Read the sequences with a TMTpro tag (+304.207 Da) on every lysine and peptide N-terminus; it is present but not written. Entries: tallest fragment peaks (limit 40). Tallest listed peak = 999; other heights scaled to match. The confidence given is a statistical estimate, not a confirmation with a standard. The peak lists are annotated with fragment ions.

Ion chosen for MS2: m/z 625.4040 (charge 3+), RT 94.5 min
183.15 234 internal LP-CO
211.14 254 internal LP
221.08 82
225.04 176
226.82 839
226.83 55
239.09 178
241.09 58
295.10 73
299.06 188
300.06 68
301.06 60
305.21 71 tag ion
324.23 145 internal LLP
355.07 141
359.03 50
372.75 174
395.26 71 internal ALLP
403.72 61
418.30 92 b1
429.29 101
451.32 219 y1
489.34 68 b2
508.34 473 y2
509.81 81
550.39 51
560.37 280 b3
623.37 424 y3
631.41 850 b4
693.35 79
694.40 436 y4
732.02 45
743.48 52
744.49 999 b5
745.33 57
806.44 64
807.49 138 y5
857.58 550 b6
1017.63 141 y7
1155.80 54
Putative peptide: LAAALLPLLAN[+0.9840]GK
Est. probability: 0.99
Chemical formula: C75[13C]14H154N16[15N]4O22 | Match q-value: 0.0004 | Order taken from the database: P7-L8

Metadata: enzyme=trypsin. Acquisition was done on Orbitrap Fusion Lumos.